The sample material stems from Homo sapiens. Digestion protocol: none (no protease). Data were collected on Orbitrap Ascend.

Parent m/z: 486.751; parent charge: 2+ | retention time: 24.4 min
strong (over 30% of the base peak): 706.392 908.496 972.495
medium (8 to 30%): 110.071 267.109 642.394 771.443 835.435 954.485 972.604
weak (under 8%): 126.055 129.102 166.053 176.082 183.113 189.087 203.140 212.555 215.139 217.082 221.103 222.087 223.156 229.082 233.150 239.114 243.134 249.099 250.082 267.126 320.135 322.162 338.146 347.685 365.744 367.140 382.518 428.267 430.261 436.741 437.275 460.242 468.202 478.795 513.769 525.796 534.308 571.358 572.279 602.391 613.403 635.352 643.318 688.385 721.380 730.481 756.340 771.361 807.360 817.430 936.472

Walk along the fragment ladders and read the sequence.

Neutral mass 971.487 Da (precursor m/z 486.751, 2+).

y series from the C-terminal end, starting value H2O + H+ (19.018):
y1 166.053: +147.035 = M(+15.99)
y(n) 534.308: +368.255 = residues left unassigned
y(n) 635.352: +101.044 = T
y(n) 706.392: +71.040 = A
y(n) 835.435: +129.043 = E
Step from the last y ion to MH+: 137.06 = H

The b ladder begins at 1.007 (a proton) and is read from the N-terminus:
b2 267.109: +266.102 = possibly E + H
b3 338.146: +71.037 = A

These steps get as far as HEAT[368.255]M(ox), leaving the gaps open.

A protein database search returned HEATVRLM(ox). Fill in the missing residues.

The gap of 368.255 is VRL, calculated 368.254.
The whole peptide comes to 971.486 Da, against 971.487 measured.

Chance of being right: 0.99
Peak labels: immonium H (110.071); y1+ (166.053); y2-CH4SO+ (215.139); a2+ (239.114); b2-H2O+ (249.099); b2+ (267.109); b3-H2O+ (320.135); b3+ (338.146); b6++ (347.685); y4+ (534.308); y5-CH4SO+ (571.358); y5+ (635.352); y6-CH4SO+ (642.394); y6-H2O+ (688.385); y6+ (706.392); y7-H2O+ (817.430); y7+ (835.435); prec+ (972.495)